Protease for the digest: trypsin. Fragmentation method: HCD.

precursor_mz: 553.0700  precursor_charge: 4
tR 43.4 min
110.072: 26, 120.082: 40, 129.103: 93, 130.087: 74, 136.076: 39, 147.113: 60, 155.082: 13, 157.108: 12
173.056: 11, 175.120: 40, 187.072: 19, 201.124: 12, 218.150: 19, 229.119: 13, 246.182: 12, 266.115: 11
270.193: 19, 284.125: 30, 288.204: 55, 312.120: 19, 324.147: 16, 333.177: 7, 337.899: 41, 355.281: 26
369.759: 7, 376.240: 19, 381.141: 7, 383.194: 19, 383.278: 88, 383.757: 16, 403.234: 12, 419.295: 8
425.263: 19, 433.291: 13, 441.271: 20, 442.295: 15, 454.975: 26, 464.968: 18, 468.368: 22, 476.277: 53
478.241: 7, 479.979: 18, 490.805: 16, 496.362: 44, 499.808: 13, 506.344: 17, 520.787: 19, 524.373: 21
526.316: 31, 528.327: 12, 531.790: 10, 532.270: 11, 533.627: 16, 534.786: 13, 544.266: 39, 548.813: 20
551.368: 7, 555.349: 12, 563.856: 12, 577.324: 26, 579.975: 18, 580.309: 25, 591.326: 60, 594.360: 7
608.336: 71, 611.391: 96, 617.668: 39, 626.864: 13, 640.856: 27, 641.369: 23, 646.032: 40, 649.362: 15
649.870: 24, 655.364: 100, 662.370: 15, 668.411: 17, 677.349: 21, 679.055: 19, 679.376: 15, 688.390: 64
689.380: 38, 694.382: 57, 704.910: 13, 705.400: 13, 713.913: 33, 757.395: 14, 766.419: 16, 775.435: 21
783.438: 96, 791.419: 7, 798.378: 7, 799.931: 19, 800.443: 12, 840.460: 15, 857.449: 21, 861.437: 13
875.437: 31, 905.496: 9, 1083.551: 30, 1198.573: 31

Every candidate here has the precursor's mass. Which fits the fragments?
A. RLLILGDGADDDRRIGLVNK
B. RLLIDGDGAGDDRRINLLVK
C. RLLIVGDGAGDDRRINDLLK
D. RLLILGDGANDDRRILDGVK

Pick B, RLLIDGDGAGDDRRINLLVK.

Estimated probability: 0.99
Identified fragments: 147.113 -> y_1, 246.182 -> y_2, 506.344 -> y_8(2+), 337.899 -> y_8(3+), 563.856 -> y_9(2+), 376.240 -> y_9(3+), 713.913 -> y_13(2+), 476.277 -> y_13(3+), 799.931 -> y_15(2+), 533.627 -> y_15(3+), 857.449 -> y_16(2+), 270.193 -> b_2, 383.278 -> b_3, 496.362 -> b_4, 611.391 -> b_5, 668.411 -> b_6, 783.438 -> b_7, 840.460 -> b_8, 1083.551 -> b_11, 1198.573 -> b_12, 579.975 -> b_16(3+), 617.668 -> b_17(3+), 655.364 -> b_18(3+), 688.390 -> b_19(3+), 129.103 -> y_1-18, 130.087 -> y_1-17, 555.349 -> y_9-17(2+), 641.369 -> y_11-17(2+), 704.910 -> y_13-18(2+), 705.400 -> y_13-17(2+), 791.419 -> y_15-17(2+), 594.360 -> b_5-17, 766.419 -> b_7-17, 355.281 -> a_3, 468.368 -> a_4, 548.813 -> p-17(4+), 173.056 -> DG internal, 201.124 -> ID-28 internal, 229.119 -> ID internal, 580.309 -> b_16(3+) isotope